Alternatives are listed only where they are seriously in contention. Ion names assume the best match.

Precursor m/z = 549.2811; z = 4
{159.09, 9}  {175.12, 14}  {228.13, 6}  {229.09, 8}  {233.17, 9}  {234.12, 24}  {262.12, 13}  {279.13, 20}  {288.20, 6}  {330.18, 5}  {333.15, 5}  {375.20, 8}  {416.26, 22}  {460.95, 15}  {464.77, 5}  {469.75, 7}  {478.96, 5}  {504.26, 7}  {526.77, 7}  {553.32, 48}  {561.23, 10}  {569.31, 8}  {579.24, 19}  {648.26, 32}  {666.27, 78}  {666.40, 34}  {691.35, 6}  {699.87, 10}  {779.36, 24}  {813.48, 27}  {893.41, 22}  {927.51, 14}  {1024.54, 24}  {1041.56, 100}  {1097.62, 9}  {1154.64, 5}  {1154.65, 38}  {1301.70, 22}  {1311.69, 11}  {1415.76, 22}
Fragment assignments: 175.12 is y1; 288.20 is y2; 416.26 is y3; 553.32 is y4; 666.40 is y5; 813.48 is y6; 927.51 is y7; 1041.56 is y8; 1154.65 is y9; 1301.70 is y10; 1415.76 is y11; 579.24 is b5; 666.27 is b6; 779.36 is b7; 893.41 is b8; 1024.54 is y8-NH3; 569.31 is y9-NH3 2+; 699.87 is y11-NH3 2+; 561.23 is b5-H2O; 648.26 is b6-H2O; 228.13 is int. IN; 229.09 is int. NN; 234.12 is int. NF-CO; 262.12 is int. NF; 375.20 is int. INF
Best match: KGDYDSINFINNFLHQIR
Chance of being right: 99%
Error: -0.6 ppm; Bonds covered: 13 of 17; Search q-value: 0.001; Residues the ladder does not order: K1-D5

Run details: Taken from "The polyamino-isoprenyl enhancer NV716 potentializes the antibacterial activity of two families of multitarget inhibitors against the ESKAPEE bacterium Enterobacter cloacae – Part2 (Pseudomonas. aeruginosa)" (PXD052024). The sample analysed here came from Pseudomonas aeruginosa BWHPSA046. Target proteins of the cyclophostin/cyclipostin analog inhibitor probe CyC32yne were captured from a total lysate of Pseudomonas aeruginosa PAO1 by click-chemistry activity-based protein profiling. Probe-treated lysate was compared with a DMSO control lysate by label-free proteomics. Experimental condition: strain: PAO1; material: total cell lysate; extract: streptavidin enrichment of desthiobiotin-clicked proteins. Protease: trypsin. Spectra were acquired on Q Exactive Plus. Fragment peaks have been charge-reduced to 1+ wherever their charge could be determined.